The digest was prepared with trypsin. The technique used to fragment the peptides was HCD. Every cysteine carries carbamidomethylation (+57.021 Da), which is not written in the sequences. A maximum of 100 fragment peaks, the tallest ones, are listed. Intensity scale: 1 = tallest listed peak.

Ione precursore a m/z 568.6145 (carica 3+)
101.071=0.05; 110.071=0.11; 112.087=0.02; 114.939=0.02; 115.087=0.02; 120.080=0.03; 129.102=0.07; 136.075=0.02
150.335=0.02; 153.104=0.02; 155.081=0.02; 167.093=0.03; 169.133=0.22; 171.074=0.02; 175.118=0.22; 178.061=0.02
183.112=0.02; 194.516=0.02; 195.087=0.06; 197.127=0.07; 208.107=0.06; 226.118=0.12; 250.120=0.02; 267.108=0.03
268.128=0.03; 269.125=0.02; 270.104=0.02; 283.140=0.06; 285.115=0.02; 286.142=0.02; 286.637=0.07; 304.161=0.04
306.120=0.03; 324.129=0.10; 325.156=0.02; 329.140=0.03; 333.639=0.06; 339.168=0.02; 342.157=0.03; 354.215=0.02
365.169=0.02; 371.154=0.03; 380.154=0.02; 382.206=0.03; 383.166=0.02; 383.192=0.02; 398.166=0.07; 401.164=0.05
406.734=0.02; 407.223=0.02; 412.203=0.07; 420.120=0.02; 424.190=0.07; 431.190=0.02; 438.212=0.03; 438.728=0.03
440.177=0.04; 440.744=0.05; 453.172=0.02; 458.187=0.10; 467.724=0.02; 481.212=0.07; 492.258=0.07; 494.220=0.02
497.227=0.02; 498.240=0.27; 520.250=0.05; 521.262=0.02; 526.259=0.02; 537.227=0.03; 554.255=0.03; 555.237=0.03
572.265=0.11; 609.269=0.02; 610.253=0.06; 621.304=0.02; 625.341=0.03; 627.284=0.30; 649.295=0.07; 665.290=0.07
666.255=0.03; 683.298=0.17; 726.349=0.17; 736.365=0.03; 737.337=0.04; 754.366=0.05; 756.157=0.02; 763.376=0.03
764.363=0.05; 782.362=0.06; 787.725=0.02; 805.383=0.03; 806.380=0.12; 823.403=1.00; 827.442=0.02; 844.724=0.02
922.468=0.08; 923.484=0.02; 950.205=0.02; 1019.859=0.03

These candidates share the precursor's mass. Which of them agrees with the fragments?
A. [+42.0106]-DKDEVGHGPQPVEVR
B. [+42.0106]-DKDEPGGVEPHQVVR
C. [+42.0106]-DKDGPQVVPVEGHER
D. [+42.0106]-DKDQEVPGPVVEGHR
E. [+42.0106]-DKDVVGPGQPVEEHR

Answer: C
Count of matched b and y ions: 3 for A, 4 for B, 15 for C, 4 for D and 3 for E.

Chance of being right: 99%
Ions assigned: 101.07 Imm-Q; 110.07 Imm-H; 112.09 Imm-R-NH3; 155.08 internal-GP; 167.09 internal-GH-CO; 169.13 internal-VP-CO; 175.12 y1; 195.09 internal-GH; 197.13 internal-VP; 226.12 internal-PQ; 267.11 internal-HE; 268.13 b2-H2O; 283.14 internal-GPQ; 286.14 b2; 304.16 y2; 306.12 internal-EGH-H2O; 324.13 internal-EGH; 333.64 b6-NH3^2; 342.16 b6^2; 382.21 internal-GPQV; 383.19 internal-PVEG; 398.17 internal-DGPQ; 401.16 b3; 412.20 y7^2; 424.19 y3-NH3; 440.18 b4-H2O; 453.17 internal-EGHE; 458.19 b4; 481.21 y4-NH3; 498.24 y4; 520.25 internal-PVEGH; 537.23 b5-H2O; 555.24 b5; 609.27 y5-H2O; 610.25 y5-NH3; 627.28 y5; 649.30 internal-PVEGHE; 665.29 b6-H2O; 683.30 b6; 726.35 y6; 754.37 a7; 764.36 b7-H2O; 782.36 b7; 805.38 y7-H2O; 806.38 y7-NH3; 823.40 y7; 922.47 y8